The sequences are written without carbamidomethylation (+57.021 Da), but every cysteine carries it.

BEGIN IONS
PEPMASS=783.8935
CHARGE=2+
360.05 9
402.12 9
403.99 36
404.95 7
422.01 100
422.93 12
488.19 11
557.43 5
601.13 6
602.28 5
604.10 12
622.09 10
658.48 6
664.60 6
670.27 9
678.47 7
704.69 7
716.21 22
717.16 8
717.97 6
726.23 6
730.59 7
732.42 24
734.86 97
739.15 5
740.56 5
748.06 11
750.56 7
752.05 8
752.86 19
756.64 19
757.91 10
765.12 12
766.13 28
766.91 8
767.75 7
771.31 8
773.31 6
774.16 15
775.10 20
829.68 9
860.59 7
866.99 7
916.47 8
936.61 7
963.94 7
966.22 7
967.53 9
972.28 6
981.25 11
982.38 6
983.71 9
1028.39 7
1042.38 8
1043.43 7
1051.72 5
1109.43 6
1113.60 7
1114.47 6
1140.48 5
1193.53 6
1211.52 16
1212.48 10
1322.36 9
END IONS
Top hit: LLEAGS[+79.9663]SLDIQNVK
P(correct): 85%
Not ruled out: LLEAGSS[+79.9663]LDIQNVK (prob. 10%)
PTMs: phosphorylation on S6
Molecular formula: C64H112N17O26P
Theoretical neutral mass: 1565.7702 Da
Share of listed intensity explained: 35%
Bond coverage: 7 of 13
From protein: Palmitoyltransferase ZDHHC13 (ZDHHC13, Q8IUH4)
Protein positions: 236-249
Precursor neutral mass: 1565.772 Da
Residues whose order the peaks leave open: L1-E3, G5-S6, S7-L8, N12-K14
Annotated peaks under the best match: parent-H3PO4++ (734.86), y(6) (716.21), parent-H2O++ (775.10), y(11) (1211.52), b(10)-H3PO4 (981.25), y(4) (488.19), y(11) isotope (1212.48), y(3) (360.05), y(8) (916.47), y(10)-H3PO4 (1042.38), y(6) isotope (717.16), b(9) (966.22), y(13)-H3PO4++ (678.47), y(11)-H3PO4 (1113.60), y(11)-H3PO4 isotope (1114.47), b(11)-H3PO4 (1109.43), y(5) (601.13), b(10)-H3PO4 isotope (982.38), y(11)-H2O (1193.53), y(11)-H3PO4++ (557.43), y(10) (1140.48)

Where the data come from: Taxon: Homo sapiens. Sample conditions: material: purified ZDHHC13 protein gel band. What were the spectra measured on? Orbitrap Fusion. Fragment m/z values are accurate only to about 0.5.